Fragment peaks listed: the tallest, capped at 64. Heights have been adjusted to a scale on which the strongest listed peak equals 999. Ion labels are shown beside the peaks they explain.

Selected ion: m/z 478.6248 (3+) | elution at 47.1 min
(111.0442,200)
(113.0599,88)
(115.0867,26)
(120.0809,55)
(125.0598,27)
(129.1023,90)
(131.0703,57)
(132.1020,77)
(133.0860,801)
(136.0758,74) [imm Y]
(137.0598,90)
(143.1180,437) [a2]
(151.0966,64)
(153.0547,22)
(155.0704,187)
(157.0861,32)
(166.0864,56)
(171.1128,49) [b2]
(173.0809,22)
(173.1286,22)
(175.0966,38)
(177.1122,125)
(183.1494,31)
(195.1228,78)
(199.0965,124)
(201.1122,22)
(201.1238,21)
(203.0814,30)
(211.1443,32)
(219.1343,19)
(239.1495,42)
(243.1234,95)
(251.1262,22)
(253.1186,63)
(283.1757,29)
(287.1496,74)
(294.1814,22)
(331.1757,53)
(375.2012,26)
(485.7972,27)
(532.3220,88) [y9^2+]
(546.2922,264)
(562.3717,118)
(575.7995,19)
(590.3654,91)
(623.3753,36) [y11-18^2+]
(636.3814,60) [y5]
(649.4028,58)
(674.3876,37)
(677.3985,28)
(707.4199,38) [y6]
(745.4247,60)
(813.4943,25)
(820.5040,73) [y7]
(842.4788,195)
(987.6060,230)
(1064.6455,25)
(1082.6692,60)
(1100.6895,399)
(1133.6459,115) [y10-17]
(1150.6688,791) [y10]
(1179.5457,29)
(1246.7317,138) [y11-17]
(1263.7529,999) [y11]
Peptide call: GIISSRLAGKLRY, near certain
Elemental formula: C64H112N20O17
Calculated monoisotopic mass: 1432.8514 Da
Mass error: +0.8 ppm
Explained intensity: 39%
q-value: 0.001
Protein: Elongation factor-like GTPase 1 (EFL1, Q7Z2Z2)
Protein positions: 44-56
Species: Homo sapiens
Measured neutral mass: 1432.853 Da
Order not fixed by the main ion series: G1-I2, S5-R6, G9-Y13
Probably co-isolated: IPAKPPVSF (2+), giving 166.0864: y1 | 211.1443: b2 | 253.1186: y2 | 546.2922: y5 | 674.3876: y6 | 745.4247: y7 | 842.4788: y8

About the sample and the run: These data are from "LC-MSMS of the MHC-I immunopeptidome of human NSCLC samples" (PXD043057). The sample is from Homo sapiens. The sample: material: lung tumor tissue; clinical group: non-small cell lung carcinoma; extract: MHC class I immunoprecipitation (W6/32), eluted peptides. No protease digestion was performed before the peptides were measured. The peptides were measured on orbitrap.